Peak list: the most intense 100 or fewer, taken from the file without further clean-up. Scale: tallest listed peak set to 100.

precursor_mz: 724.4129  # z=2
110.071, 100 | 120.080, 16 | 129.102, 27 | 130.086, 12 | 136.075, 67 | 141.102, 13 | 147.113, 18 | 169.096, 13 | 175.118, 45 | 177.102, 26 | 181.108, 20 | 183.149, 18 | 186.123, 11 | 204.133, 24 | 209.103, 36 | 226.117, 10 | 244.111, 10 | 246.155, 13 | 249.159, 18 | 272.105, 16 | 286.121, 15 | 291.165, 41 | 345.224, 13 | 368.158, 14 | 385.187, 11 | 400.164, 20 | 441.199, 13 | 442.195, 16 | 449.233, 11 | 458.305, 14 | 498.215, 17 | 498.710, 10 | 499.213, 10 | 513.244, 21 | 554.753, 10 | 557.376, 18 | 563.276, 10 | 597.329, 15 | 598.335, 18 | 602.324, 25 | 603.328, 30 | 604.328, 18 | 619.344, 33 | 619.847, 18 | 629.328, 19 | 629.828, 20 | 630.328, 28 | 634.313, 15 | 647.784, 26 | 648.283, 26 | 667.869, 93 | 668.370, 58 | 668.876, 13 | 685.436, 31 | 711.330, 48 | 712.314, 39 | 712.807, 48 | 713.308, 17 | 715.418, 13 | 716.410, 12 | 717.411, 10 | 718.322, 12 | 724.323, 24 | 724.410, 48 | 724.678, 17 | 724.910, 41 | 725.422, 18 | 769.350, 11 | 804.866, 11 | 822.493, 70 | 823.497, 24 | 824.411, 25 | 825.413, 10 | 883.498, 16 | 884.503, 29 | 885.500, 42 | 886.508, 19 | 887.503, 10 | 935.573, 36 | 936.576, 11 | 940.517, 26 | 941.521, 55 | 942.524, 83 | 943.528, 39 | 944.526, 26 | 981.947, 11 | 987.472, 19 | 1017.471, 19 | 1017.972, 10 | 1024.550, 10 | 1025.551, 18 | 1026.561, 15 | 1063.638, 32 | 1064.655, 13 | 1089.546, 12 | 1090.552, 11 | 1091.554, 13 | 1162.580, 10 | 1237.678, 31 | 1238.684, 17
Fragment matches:
175.118: y1 +R
246.155: y2 +A
345.224: y3 +V
458.305: y4 +I
557.376: y5 +V
685.436: y6 +Q
822.493: y7 +H
935.573: y8 +L
1063.638: y9 +Q
1237.678: y10 +C(pam)
619.344: y10^2
667.869: y11^2 +P
385.187: b3 +LPC(pam)
513.244: b4 +Q
183.149: a2
724.410: precursor^2
400.164: int PC(pam)Q
110.071: imm(H)
619.847: y10^2 13C
668.370: y11^2 13C
668.876: y11^2 13C2
724.910: precursor^2 13C
823.497: y7 13C
936.576: y8 13C
1238.684: y10 13C
Best hit: LPC(pam)QLHQVIVAR (prob. 90%)
Modified residues: propionamide on C3; Molecular formula: C64H110N20O16S; Calculated mass: 1446.8129 Da; Error: -1.2 ppm; Intensity explained: 35%; Protein match: Calpain-2 catalytic subunit (Capn2, O08529); Order not fixed by the main ion series: none

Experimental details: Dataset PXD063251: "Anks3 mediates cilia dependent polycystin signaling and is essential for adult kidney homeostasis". Species: Mus musculus. The sample: strain: Pkd1 flox/flox; Pax8rtTA; TetOCre; material: primary kidney cell culture; extract: anti-Anks3 immunoprecipitate, 75 kDa gel band. Proteolytic enzyme: trypsin. Measured on Q Exactive Plus.